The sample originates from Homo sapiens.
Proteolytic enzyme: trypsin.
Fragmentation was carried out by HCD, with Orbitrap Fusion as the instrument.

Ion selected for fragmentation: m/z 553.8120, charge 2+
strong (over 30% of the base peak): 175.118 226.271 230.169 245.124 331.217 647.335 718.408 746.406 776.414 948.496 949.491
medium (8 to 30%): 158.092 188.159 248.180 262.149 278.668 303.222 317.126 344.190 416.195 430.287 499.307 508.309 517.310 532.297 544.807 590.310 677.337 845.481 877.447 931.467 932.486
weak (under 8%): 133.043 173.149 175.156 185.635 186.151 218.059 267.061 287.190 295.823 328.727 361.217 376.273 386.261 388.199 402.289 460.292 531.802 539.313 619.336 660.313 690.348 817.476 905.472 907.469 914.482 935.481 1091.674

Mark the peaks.
175.118  y1 +R
262.149  y2 +S
361.217  y3 +V
460.292  y4 +V
517.310  y5 +G
677.337  y6 +C(cam)
776.414  y7 +V
331.217  b1 +(tmt)-T
430.287  b2 +V
590.310  b3 +C(cam)
647.335  b4 +G
746.406  b5 +V
845.481  b6 +V
158.092  y1-NH3
245.124  y2-NH3
344.190  y3-NH3
499.307  y5-H2O
660.313  y6-NH3
914.482  b7-H2O
303.222  a1
402.289  a2
718.408  a5
817.476  a6
544.807  parent-H2O++
218.059  internal C(cam)G
317.126  internal VC(cam)G
416.195  internal VC(cam)GV
133.043  Imm-C(cam)
230.169  cleaved tag

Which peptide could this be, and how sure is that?
(tmt)-TVC(cam)GVVSR
Match confidence: high, 99%

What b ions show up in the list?
b1, b2, b3, b4, b5 and b6.